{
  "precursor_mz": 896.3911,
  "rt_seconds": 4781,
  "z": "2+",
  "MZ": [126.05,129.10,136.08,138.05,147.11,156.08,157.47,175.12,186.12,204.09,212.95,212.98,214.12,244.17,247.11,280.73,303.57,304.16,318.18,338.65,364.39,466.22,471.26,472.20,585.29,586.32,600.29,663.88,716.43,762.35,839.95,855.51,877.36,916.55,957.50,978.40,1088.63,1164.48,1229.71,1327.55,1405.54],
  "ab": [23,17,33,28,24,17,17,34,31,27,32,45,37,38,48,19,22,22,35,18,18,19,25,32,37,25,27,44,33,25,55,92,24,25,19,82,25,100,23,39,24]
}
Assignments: 147.11 -> y1, 244.17 -> y2, 762.35 -> y6, 877.36 -> y7, 978.40 -> y8, 1164.48 -> y9, 1327.55 -> y10, 318.18 -> b3, 129.10 -> y1-H2O, 136.08 -> imm. Y
ID: LGFM[Oxidation]YWTDW[Dioxidation]GENPK
Confidence: 85%
Mass error: +3.7 ppm | Backbone bonds with an ion: 8 of 13 | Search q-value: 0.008 | Protein's organism: Bos taurus | Observed mass: 1790.768 Da

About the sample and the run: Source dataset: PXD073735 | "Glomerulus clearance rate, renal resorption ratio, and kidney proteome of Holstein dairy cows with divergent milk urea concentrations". This one is from Bos taurus. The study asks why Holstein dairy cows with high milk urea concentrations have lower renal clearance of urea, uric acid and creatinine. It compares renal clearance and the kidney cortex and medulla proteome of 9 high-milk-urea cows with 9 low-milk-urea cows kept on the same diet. Experimental condition: strain: German Holstein; material: kidney cortex and medulla; medium: total mixed ration, 15% crude protein. Proteins were digested with trypsin. Measured on Q Exactive HF.